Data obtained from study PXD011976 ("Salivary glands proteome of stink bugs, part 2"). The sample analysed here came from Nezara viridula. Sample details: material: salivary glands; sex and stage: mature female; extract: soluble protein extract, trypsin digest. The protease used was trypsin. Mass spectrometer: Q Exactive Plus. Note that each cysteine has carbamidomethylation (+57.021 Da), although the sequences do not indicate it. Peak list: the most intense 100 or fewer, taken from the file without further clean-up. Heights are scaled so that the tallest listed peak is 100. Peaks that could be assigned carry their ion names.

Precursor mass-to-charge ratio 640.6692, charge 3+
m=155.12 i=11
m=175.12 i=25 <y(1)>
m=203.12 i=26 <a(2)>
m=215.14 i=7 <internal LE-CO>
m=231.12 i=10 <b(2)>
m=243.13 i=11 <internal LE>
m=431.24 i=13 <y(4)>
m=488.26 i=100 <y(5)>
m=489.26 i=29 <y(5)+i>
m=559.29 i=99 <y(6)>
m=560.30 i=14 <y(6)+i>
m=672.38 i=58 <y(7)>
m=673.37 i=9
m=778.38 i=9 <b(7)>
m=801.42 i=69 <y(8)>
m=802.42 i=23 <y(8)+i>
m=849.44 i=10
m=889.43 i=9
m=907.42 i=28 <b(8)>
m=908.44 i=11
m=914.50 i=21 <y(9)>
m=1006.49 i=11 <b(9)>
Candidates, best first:
1) VMEYLAAEVLELAGNAAR (prob. 99%)
Chemical formula: C84H138N22O27S | Calculated mass: 1918.9822 Da | Precursor mass error: +1.8 ppm | Intensity explained: 92% | Bond coverage: 10 of 17 | From protein: Histone H2A (NEZAVI_LOCUS2974, A0A9P0EBW1) | Species: Nezara viridula | Cleavage: one end was not made by the enzyme | Stretches of unproven order: V1-M2, E3-A7, N15-A17